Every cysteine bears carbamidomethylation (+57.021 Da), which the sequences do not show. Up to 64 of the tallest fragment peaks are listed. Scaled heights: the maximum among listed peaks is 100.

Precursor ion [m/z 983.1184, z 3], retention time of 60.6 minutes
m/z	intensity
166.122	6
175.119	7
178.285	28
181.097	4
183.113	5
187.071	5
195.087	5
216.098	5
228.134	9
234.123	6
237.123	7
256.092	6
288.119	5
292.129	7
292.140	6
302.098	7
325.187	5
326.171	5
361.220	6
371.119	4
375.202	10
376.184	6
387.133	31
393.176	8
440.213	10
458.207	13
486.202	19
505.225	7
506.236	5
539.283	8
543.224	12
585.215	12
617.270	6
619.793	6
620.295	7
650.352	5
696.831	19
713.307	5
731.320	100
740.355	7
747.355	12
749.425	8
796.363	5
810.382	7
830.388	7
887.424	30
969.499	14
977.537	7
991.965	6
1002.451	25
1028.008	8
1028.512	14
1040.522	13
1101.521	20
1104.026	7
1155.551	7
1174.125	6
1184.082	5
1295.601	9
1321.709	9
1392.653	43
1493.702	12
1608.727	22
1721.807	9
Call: ASDGETYQLNFIDTPGHVDFSYEVSR
Certainty: confident, 99%
Modified residues: none
Elemental formula: C130H187N33O46
Calculated monoisotopic mass: 2946.3308 Da
Backbone bonds with an ion: 13 of 25
Protein match: Elongation factor 4 (lepA, P60787)
Protein positions: 65-90
Protein's organism: Escherichia coli
Neutral mass: 2946.333 Da
What each peak is:
166.122	6	?
175.119	7	y1
178.285	28	?
181.097	4	?
183.113	5	?
187.071	5	?
195.087	5	?
216.098	5	?
228.134	9	?
234.123	6	?
237.123	7	y4-17(2+)
256.092	6	b3-18
288.119	5	GET internal
292.129	7	?
292.140	6	PGH internal
302.098	7	DGE internal
325.187	5	?
326.171	5	?
361.220	6	y3
371.119	4	?
375.202	10	LNF internal
376.184	6	FID internal
387.133	31	?
393.176	8	TYQ internal
440.213	10	?
458.207	13	?
486.202	19	?
505.225	7	?
506.236	5	PGHVD internal
539.283	8	?
543.224	12	?
585.215	12	?
617.270	6	?
619.793	6	y10(2+)
620.295	7	y10(2+)+i
650.352	5	?
696.831	19	y12(2+)
713.307	5	?
731.320	100	?
740.355	7	y6
747.355	12	y13(2+)
749.425	8	?
796.363	5	?
810.382	7	?
830.388	7	?
887.424	30	y7
969.499	14	?
977.537	7	?
991.965	6	y17(2+)
1002.451	25	y8
1028.008	8	?
1028.512	14	?
1040.522	13	?
1101.521	20	y9
1104.026	7	y19-17(2+)
1155.551	7	?
1174.125	6	?
1184.082	5	?
1295.601	9	y11
1321.709	9	?
1392.653	43	y12
1493.702	12	y13
1608.727	22	y14
1721.807	9	y15

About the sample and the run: Origin (species): Escherichia coli. Recorded for this sample: run type: fraction series; strain: K12; material: affinity pull-down eluate from cell lysate; genotype: SPA-tagged yacL; treatment: anti-FLAG pull-down, bait YacL; extract: sulfo-SDA crosslinked tryptic peptides, peptide size exclusion fraction; fraction: SEC fraction 08. The digestion used trypsin. The mass spectrometer used for acquisition was Orbitrap Fusion Lumos.